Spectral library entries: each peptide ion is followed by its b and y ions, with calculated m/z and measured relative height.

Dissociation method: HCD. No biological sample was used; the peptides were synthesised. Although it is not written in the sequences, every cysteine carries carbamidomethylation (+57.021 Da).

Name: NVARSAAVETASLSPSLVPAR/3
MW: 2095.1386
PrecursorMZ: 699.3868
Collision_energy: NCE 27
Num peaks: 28
214.119 5 b2
343.209 24 y3
370.227 22 y7^2+
413.743 9 y8^2+
442.277 9 y4
449.741 6 b9^2+
500.265 16 b10^2+
535.783 5 b11^2+
555.361 5 y5
579.299 10 b12^2+
599.326 2 b6
635.841 2 b13^2+
642.393 10 y6
670.363 14 b7
679.357 16 b14^2+
739.446 100 y7
769.432 21 b8
826.478 62 y8
898.474 21 b9
939.562 9 y9
999.522 5 b10
1026.594 15 y10
1070.559 9 b11
1097.631 4 y11
1157.591 8 b12
1198.679 1 y12
1270.675 8 b13
1357.707 9 b14

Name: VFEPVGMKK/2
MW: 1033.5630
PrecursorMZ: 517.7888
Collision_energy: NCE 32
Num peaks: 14
147.113 17 y1
247.144 60 b2
275.208 11 y2
330.199 12 y6^2+
376.187 6 b3
394.720 1 y7^2+
406.248 4 y3
463.270 17 y4
468.255 7 y8^2+
562.338 7 y5
659.391 100 y6
788.433 38 y7
888.465 1 b8
935.502 23 y8

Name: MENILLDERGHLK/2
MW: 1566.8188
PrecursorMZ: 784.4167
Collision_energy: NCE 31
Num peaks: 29
147.113 11 y1
260.197 23 y2
261.090 37 b2
370.214 3 y6^2+
375.133 98 b3
397.256 4 y3
454.277 4 y4
484.270 3 y8^2+
488.217 38 b4
540.812 10 y9^2+
597.354 9 y10^2+
601.301 12 b5
610.378 11 y5
654.375 40 y11^2+
654.822 28 b11^2+
711.364 21 b12^2+
714.385 5 b6
718.896 12 y12^2+
739.421 50 y6
829.412 4 b7
854.448 47 y7
967.532 70 y8
1080.616 100 y9
1114.556 5 b9
1171.578 6 b10
1193.700 14 y10
1307.743 16 y11
1308.636 24 b11
1421.721 4 b12

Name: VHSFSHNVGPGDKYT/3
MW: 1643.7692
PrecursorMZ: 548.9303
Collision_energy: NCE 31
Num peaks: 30
120.066 16 y1
237.135 86 b2
283.129 19 y2
324.167 7 b3
340.666 9 y6^2+
348.167 26 b6^2+
405.188 100 b7^2+
411.224 8 y3
454.722 21 b8^2+
475.733 2 y9^2+
483.233 18 b9^2+
526.251 5 y4
544.262 3 y10^2+
558.267 3 b5
560.270 5 b11^2+
583.272 7 y5
587.778 6 y11^2+
617.784 11 b12^2+
661.312 4 y12^2+
680.325 24 y6
681.831 6 b13^2+
695.326 9 b6
704.828 31 y13^2+
737.346 43 y7
763.363 2 b14^2+
809.369 6 b7
836.415 8 y8
908.437 6 b8
950.458 6 y9
965.459 5 b9